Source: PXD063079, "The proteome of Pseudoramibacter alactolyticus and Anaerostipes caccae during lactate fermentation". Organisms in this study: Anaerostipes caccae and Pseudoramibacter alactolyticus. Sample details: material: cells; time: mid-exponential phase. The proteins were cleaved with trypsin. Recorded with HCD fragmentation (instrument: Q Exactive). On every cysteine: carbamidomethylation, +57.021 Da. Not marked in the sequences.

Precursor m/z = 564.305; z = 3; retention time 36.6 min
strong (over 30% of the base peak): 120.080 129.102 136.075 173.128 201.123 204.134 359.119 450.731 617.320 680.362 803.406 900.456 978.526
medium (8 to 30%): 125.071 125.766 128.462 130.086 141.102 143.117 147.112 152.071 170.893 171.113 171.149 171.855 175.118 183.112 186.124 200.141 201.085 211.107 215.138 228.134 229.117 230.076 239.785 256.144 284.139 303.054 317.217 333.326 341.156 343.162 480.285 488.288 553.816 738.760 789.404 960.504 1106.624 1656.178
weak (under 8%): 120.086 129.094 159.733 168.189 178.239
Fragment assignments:
y1 +K: 147.112
y2 +G: 204.134
y3 +I: 317.217
y4 +Y: 480.285
y6 +AE: 680.362
y9 +GQI: 978.526
y10 +K: 1106.624
y10^2: 553.816
y14^2: 789.404
b2 +IN: 228.134
b3 +D: 343.162
y1-H2O: 129.102
y1-NH3: 130.086
y2-H2O: 186.124
y9-H2O: 960.504
b2-NH3: 211.107
a2: 200.141
NDE internal: 359.119
immonium Y: 136.075
Assignment: INDEIKGQIAEYIGK (almost certain)
Formula: C75H123N19O25
Calculated monoisotopic mass: 1689.8938 Da
Share of listed intensity explained: 36%